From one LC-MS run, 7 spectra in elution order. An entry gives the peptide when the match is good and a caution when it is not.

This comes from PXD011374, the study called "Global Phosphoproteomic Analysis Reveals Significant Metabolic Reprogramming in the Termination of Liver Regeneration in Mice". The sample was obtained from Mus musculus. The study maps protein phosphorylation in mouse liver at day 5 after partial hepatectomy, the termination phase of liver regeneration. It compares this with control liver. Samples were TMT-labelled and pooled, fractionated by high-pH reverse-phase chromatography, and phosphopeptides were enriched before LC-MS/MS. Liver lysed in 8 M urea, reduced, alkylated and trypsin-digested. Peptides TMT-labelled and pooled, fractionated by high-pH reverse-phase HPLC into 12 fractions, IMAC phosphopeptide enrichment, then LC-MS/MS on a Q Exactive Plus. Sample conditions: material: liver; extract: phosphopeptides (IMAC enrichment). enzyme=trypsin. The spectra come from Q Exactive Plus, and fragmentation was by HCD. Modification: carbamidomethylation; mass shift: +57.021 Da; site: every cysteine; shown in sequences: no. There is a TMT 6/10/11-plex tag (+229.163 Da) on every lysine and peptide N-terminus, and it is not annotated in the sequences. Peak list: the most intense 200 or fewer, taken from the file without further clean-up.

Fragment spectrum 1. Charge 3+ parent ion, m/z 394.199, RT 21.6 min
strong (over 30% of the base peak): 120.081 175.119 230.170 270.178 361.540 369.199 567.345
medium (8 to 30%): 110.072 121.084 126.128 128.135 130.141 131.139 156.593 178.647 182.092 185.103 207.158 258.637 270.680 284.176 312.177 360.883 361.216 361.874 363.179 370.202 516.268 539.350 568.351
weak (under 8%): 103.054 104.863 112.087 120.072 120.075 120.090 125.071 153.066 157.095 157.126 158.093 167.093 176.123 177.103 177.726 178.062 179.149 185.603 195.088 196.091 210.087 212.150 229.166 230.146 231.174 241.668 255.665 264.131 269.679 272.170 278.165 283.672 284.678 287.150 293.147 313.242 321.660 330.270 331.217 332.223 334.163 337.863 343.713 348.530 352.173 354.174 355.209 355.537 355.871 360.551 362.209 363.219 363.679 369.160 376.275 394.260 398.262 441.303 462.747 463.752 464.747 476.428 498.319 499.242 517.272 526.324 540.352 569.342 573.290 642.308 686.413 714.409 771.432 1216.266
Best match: TT[Phospho]RGSGHR
Conf.: 60%
Alternatives: TTRGS[Phospho]GHR (prob. 30%)
Too few site-determining ions to place the modification firmly.
Protein match: RIKEN cDNA 4930596D02 gene (4930596D02Rik, Q3V0H9)
Neutral mass: 1179.575 Da
Interpreted peaks, assuming the first: y(3) (369.199); intact tag (230.170); y(1) (175.119); p-98^3 (361.540); p-98^3 13C (361.874); Imm-H (110.072); y(2) (312.177); reporter (126.128); y(3) 13C (370.202); y(3)^2 (185.103); reporter (128.135); reporter (131.139); reporter (130.141); y(2)^2 (156.593); b(4)^2 (363.179); Imm-R-17 (112.087); b(4)^2 13C (363.679); y(3)-17 (352.173); intact tag 13C (231.174); p-98^3 13C2 (362.209); b(1) (331.217); b(6)-98 (771.432); y(1) 13C (176.123); y(1)-17 (158.093); b(4)-18^2 (354.174); b(5)-98 (714.409); b(1) 13C (332.223); y(3)^2 13C (185.603); y(2)^2 13C (157.095)

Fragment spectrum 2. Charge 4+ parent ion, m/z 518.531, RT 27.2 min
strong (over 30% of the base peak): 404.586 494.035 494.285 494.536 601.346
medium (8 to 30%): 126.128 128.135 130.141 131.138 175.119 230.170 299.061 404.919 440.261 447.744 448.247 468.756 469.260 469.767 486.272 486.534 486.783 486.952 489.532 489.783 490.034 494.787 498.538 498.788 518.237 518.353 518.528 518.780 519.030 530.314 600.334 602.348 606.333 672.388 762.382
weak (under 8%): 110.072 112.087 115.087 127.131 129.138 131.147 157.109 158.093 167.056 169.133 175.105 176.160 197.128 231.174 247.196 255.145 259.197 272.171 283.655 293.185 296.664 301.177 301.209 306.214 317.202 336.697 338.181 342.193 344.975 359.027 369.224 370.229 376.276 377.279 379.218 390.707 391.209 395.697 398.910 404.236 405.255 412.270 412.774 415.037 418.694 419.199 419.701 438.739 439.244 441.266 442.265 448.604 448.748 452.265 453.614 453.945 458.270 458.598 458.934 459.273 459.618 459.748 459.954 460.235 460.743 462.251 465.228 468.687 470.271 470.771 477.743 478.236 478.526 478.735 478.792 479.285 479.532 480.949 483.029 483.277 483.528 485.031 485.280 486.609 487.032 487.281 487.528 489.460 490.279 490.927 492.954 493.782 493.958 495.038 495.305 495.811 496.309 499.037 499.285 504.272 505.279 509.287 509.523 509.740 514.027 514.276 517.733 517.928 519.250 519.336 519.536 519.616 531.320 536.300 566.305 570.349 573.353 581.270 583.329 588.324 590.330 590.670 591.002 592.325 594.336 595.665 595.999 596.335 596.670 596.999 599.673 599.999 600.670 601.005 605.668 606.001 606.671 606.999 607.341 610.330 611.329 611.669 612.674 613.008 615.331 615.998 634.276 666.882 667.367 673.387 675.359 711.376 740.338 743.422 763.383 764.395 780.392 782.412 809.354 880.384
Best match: SSTTSS[Phospho]PKRPSLER
Conf.: 50%
Alternatives: SSTTSSPKRPS[Phospho]LER (prob. 35%); SSTTS[Phospho]SPKRPSLER (prob. 10%)
Too few site-determining ions to place the modification firmly.
Protein match: Transcription elongation factor A protein 3 (Tcea3, P23881)
Neutral mass: 2070.095 Da
Interpreted peaks, assuming the first: p-98^4 (494.035); p-98^4 13C (494.285); p-98^4 13C2 (494.536); y(8)^3 (404.586); reporter (131.138); reporter (130.141); reporter (128.135); p^4 13C (518.780); p^4 (518.528); y(1) (175.119); reporter (126.128); y(8)^3 13C (404.919); b(4) (606.333); p-98^4 13C3 (494.787); y(4)-18 (486.272); intact tag (230.170); b(6)-98 (762.382); p^4 13C2 (519.030); y(8)^3 13C2 (405.255); b(4) 13C (607.341); Imm-R-17 (112.087); b(3) (505.279); p-18^4 (514.027); y(6)^2 (379.218); y(1)-17 (158.093); b(6)-98 13C (763.383); b(1) (317.202); reporter (127.131); b(4)-18 (588.324); y(4) (504.272); reporter (129.138); b(5)-18 (675.359); p-17^4 (514.276); intact tag 13C (231.174); b(2) (404.236); reporter (131.147); y(1)-18 (157.109); y(5)-18 (583.329); b(9)^3 (490.927)

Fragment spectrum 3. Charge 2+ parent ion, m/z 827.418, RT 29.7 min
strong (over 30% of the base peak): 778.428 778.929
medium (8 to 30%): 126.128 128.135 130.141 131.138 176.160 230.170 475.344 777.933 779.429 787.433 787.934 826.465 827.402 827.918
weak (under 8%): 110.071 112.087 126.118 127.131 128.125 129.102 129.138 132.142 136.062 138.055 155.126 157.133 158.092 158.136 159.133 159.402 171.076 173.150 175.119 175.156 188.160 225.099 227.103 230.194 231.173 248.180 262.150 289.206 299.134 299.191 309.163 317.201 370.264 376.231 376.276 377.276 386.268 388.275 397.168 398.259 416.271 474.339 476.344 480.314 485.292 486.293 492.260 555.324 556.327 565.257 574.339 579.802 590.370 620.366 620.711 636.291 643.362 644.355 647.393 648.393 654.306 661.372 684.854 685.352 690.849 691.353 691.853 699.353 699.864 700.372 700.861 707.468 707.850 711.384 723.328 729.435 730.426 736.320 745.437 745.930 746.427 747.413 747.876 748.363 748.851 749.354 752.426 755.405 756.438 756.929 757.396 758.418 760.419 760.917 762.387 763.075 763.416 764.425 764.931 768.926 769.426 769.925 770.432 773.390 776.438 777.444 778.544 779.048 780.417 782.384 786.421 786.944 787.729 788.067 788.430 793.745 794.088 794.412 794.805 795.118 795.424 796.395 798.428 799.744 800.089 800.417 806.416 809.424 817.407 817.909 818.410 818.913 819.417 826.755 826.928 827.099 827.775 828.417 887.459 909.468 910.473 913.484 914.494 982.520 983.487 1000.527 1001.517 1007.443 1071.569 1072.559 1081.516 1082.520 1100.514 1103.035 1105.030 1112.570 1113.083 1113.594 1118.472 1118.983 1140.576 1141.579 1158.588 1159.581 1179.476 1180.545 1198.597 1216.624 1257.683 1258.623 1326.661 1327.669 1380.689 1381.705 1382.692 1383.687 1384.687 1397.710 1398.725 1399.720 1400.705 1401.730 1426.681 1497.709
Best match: SVS[Phospho]ASHEGDVK
Conf.: 55%
Alternatives: S[Phospho]VSASHEGDVK (prob. 45%)
Too few site-determining ions to place the modification firmly.
Protein match: Delta(14)-sterol reductase LBR (Lbr, Q3U9G9)
Neutral mass: 1652.821 Da
Interpreted peaks, assuming the first: p-98^2 (778.428); p-98^2 13C (778.929); reporter (131.138); reporter (130.141); p-98^2 13C2 (779.429); reporter (126.128); reporter (128.135); intact tag (230.170); y(2) (475.344); y(1) (376.276); b(9)-98 (1081.516); y(4) (647.393); b(2)-18 (398.259); y(7) (1000.527); y(5) (776.438); Imm-H (110.071); p-18^2 (818.410); p-18^2 13C (818.913); y(6) (913.484); b(9)-98 13C (1082.520); y(8) (1071.569); y(2) 13C (476.344); reporter (129.138); b(2) (416.271); reporter (127.131); b(7)-98 (909.468); b(1) (317.201); b(3)-98 (485.292); b(4)-98 (556.327); b(6)-98 (780.417); intact tag 13C (231.173); b(5)-18 (723.328); b(5)-98 (643.362); b(9) (1179.476); y(4) 13C (648.393); y(6) 13C (914.494); y(9)-98 (1140.576); reporter 13C (132.142); b(3)-18 (565.257); y(3) (590.370); b(4)-18 (636.291); reporter (128.125); b(7)-98 13C (910.473); b(7) (1007.443); y(1) 13C (377.276); p-18^2 13C2 (819.417); y(9)-98 13C (1141.579); y(7)-18 (982.520); reporter (126.118); y(7)-17 (983.487); a(1) (289.206); a(2) (388.275); y(7)-17^2 (492.260); internal-SH (225.099); y(5)-18 (758.418); b(4) (654.306); b(3)-98 13C (486.293)

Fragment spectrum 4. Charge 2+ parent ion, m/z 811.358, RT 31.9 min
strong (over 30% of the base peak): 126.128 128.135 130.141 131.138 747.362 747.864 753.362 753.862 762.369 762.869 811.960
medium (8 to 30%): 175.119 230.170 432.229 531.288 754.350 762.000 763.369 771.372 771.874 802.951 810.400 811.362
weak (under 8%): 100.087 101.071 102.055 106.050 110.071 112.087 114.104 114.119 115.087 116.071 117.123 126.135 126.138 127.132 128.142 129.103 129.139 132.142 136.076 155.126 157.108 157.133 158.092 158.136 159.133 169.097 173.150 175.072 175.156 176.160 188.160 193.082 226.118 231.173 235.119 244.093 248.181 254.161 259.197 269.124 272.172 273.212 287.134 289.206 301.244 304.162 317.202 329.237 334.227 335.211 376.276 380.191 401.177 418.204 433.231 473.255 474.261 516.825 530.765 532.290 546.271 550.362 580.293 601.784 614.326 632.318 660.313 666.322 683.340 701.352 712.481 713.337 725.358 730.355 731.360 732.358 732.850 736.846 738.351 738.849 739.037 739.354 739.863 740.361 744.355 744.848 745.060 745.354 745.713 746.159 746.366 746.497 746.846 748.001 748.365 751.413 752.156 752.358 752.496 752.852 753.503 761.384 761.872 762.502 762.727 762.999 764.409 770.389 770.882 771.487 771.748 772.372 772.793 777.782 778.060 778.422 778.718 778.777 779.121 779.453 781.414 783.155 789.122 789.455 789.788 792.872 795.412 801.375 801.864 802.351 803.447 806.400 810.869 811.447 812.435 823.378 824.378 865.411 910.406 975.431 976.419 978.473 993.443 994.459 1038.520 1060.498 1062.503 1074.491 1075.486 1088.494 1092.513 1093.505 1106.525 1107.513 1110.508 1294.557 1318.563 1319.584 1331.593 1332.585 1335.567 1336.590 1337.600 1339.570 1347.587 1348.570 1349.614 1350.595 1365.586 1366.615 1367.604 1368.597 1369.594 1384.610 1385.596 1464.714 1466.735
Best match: SDNNYST[Phospho]LNER
Conf.: 95%
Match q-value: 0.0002
Protein match: Isoform 2 of Catenin delta-1 (Ctnnd1, P30999-2)
Neutral mass: 1620.701 Da
Interpreted peaks: p-98^2 (762.369); p-98^2 13C (762.869); reporter (131.138); reporter (128.135); reporter (130.141); reporter (126.128); intact tag (230.170); y(1) (175.119); p-98^2 13C2 (763.369); b(2) (432.229); p^2 (811.362); y(4) (531.288); b(4) (660.313); b(5) (823.378); b(7)-98 (993.443); reporter (127.132); Imm-R-17 (112.087); reporter (129.139); y(2) (304.162); y(3) (418.204); b(1) (317.202); b(10)-98 (1349.614); y(9)-98 (1092.513); Imm-Y (136.076); b(3) (546.271); y(5)-98 (614.326); p-18^2 (802.351); reporter 13C (132.142); b(5) 13C (824.378); b(6) (910.406); y(6)-98 (701.352); y(3)-17 (401.177); a(4) (632.318); b(2) 13C (433.231); y(1)-17 (158.092); intact tag 13C (231.173); y(4) 13C (532.290); b(8)-98 (1106.525); y(1)-18 (157.108); a(1) (289.206); y(2)-17 (287.134); reporter (126.135); Imm-E (102.055); reporter (128.142); b(9) (1318.563)

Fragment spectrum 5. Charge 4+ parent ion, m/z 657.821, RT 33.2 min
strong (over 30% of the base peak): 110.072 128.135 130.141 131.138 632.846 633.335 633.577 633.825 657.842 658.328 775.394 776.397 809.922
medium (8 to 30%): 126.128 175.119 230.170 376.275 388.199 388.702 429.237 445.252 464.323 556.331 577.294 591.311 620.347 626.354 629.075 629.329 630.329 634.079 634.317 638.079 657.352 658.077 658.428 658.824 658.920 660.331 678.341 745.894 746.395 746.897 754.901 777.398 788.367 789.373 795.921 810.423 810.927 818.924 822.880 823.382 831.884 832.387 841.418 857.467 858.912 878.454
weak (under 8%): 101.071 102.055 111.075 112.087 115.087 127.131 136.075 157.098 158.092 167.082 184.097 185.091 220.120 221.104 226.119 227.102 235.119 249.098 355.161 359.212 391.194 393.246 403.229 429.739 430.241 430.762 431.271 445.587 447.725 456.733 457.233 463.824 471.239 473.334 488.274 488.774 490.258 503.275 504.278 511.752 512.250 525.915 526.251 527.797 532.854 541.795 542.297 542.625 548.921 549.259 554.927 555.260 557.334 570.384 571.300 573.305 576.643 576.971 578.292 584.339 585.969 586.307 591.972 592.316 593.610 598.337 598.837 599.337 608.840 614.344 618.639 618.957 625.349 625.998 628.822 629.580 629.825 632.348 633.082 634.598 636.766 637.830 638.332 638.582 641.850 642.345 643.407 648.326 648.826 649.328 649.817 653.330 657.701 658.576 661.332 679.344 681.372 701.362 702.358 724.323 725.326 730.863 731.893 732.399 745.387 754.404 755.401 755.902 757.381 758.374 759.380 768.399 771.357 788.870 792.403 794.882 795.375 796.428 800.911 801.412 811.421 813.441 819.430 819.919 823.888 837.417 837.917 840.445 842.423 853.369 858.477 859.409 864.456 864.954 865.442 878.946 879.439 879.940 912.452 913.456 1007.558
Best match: EVQRDPQLS[Phospho]PEQHPSSLSER
Conf.: 99%
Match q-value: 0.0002
Protein match: Cordon-bleu protein-like 1 (Cobll1, Q3UMF0)
Neutral mass: 2627.255 Da
Interpreted peaks: Imm-H (110.072); y(7) (775.394); b(9)-98^2 (632.846); reporter (131.138); b(12)-98^2 (809.922); reporter (128.135); y(7) 13C (776.397); reporter (130.141); b(12)-98^2 13C (810.423); reporter (126.128); y(1) (175.119); b(11)-98^2 (745.894); b(5)^2 (429.237); y(6) (678.341); intact tag (230.170); y(7)^2 (388.199); b(11)-98^2 13C (746.395); b(12)-98^2 13C2 (810.927); y(6)-18 (660.331); y(5) (591.311); b(11)-98^2 13C2 (746.897); b(12)^2 (858.912); y(7) 13C2 (777.398); b(5) (857.467); y(7)^2 13C (388.702); b(13)-98^2 (878.454); Imm-Q (101.071); y(7)-18 (757.381); b(5)^2 13C (429.739); Imm-E (102.055); y(6) 13C (679.344); y(4) (504.278); b(7)^2 (541.795); y(8) (912.452); b(12)^2 13C (859.409); b(11)^2 (794.882); y(8)^2 (456.733); y(5) 13C (592.316); b(8)^2 (598.337); y(8)-18^2 (447.725); internal-PEQ (355.161); b(12)-98^2 13C3 (811.421); y(6)-18 13C (661.332); y(9)-17^2 (512.250); internal-PQ (226.119); internal-PS (185.091); internal-PE (227.102); b(7)^2 13C (542.297); y(7)-17 (758.374); y(3) (391.194); b(5)-17 (840.445); Imm-H 13C (111.075); y(15)-98^2 13C (837.917); y(8)^2 13C (457.233); b(5) 13C (858.477); reporter (127.131); internal-PS-18 (167.082); y(8) 13C (913.456); Imm-R-17 (112.087); b(1) (359.212); internal-PS-28 (157.098); b(5)^2 13C2 (430.241); y(15)-98^2 (837.417); y(1)-17 (158.092); internal-HP (235.119); y(9)-18^2 (511.752); b(10)-98^2 (681.372); y(5)-18 (573.305); b(8)^2 13C2 (599.337); b(8)^2 13C (598.837); y(7)-17 13C (759.380)

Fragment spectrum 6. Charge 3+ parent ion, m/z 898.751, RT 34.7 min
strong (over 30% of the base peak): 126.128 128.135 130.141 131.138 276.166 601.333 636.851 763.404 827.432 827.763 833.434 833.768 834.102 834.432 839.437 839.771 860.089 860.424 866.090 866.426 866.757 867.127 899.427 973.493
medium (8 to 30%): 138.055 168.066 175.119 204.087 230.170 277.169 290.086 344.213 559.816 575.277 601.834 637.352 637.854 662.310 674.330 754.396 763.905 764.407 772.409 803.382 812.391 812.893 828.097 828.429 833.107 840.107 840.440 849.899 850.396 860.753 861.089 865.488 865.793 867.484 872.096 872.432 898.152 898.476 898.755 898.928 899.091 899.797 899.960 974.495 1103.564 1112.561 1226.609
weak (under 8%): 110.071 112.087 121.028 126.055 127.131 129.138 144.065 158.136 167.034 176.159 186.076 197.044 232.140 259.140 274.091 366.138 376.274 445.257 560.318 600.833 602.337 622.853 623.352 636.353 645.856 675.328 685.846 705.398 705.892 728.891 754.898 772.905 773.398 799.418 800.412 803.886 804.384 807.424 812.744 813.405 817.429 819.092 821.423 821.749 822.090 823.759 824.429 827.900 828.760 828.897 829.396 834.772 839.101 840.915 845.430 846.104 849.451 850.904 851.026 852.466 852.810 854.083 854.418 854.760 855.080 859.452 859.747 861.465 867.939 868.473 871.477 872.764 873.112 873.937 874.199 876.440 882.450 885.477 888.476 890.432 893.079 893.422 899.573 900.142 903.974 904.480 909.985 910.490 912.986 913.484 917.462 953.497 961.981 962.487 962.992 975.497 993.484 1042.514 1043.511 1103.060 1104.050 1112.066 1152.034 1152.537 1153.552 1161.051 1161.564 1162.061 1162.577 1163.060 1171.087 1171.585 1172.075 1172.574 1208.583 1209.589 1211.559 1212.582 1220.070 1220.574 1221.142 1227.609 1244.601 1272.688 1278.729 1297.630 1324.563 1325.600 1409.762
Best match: NTGGDSKT[Phospho]APSS[Phospho]PLTSPSDTR
Conf.: 85%
Alternatives: NTGGDS[Phospho]KTAPSS[Phospho]PLTSPSDTR (prob. 15%)
Too few site-determining ions to place the modification firmly.
Protein match: Testis-expressed protein 2 (Tex2, Q6ZPJ0)
Neutral mass: 2693.231 Da
Interpreted peaks, assuming the first: y(2) (276.166); p-98^3 13C (866.426); p-98^3 (866.090); reporter (131.138); reporter (128.135); b(8)-98^2 (601.333); y(9) (973.493); b(9)-98^2 (636.851); p-98^3 13C2 (866.757); reporter (130.141); p^3 13C2 (899.427); reporter (126.128); intact tag (230.170); b(5) (674.330); b(9)-98^2 13C (637.352); b(8)-98^2 13C (601.834); y(9) 13C (974.495); p^3 13C (899.091); y(1) (175.119); b(12)-98^2 (812.391); y(6) (662.310); b(12)-98^2 13C (812.893); b(7)^2 (559.816); y(5) (575.277); p^3 (898.755); b(9)-98^2 13C2 (637.854); y(12)-98 (1226.609); y(2) 13C (277.169); b(1) (344.213); b(5) 13C (675.328); y(12)-98 13C (1227.609); y(9) 13C2 (975.497); b(9)^2 (685.846); y(13)-98 (1297.630); b(19)-98^2 (1161.051); b(8)-98^2 13C2 (602.337); y(16)-98^2 (961.981); y(16)-98^2 13C (962.487); y(10)-98 (1042.514); reporter (129.138); p-17^3 (893.079); y(8) (876.440); y(2)-17 (259.140); b(11)-98^2 (728.891); p-17^3 13C (893.422); b(7)^2 13C (560.318); b(9)-98 (1272.688); y(16)-98^2 13C2 (962.992); b(2) (445.257); b(14)-98^2 (917.462); reporter (127.131); Imm-R-17 (112.087); y(10)-98 13C (1043.511)

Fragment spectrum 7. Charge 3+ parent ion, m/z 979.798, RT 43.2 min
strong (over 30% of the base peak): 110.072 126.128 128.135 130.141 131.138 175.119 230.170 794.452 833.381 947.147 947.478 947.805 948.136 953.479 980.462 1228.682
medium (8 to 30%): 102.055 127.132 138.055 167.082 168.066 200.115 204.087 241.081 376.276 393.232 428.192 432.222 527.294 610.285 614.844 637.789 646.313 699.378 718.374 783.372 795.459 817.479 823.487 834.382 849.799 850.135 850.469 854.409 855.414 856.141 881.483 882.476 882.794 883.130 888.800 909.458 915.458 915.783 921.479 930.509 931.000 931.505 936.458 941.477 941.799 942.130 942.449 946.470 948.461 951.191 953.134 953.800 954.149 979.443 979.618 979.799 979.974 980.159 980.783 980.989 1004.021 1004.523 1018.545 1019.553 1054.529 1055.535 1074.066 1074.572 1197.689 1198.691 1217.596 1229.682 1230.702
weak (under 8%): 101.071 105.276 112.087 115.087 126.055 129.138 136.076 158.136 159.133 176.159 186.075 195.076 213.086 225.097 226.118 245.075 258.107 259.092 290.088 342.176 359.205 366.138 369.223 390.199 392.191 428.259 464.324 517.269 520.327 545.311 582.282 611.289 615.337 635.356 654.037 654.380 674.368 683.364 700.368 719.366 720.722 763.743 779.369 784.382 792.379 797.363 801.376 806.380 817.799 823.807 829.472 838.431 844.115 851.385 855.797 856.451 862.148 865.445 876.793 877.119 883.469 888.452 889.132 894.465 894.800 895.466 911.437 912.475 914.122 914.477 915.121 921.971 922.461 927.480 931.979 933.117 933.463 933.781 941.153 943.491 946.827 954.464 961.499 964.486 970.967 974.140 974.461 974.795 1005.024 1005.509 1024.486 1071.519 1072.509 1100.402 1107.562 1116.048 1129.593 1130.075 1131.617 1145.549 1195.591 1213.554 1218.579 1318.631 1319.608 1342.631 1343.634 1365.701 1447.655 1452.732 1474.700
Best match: YGCPGS[Phospho]PSQELSHPLHSPGLPAPSR
Conf.: 90%
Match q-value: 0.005
Protein match: Myosin phosphatase Rho interacting protein (Mprip, F6RND9)
Neutral mass: 2936.372 Da
Interpreted peaks: reporter (130.141); reporter (131.138); reporter (128.135); reporter (126.128); p-98^3 13C (947.478); p-98^3 13C2 (947.805); p-98^3 13C3 (948.136); Imm-H (110.072); p-98^3 (947.147); y(12) (1228.682); intact tag (230.170); b(6)-98 (833.381); y(8) (794.452); y(1) (175.119); y(12) 13C (1229.682); y(9) (881.483); b(3) (610.285); y(10) (1018.545); Imm-E (102.055); y(19)^2 13C (1004.523); y(5) (527.294); y(14)-17^2 (718.374); y(19)^2 (1004.021); p^3 (979.799); b(6)-98 13C (834.382); y(12)^2 (614.844); y(8) 13C (795.459); y(10) 13C (1019.553); reporter (127.132); b(1) (393.232); Imm-Y (136.076); reporter (129.138); Imm-Q (101.071); y(19)^2 13C2 (1005.024); y(3) (359.205); b(13)-98^2 (806.380); b(3) 13C (611.289); y(13)-18^2 (674.368); y(3)-17 (342.176); Imm-R-17 (112.087); b(15)-98^2 (911.437); y(23)-98^2 (1195.591)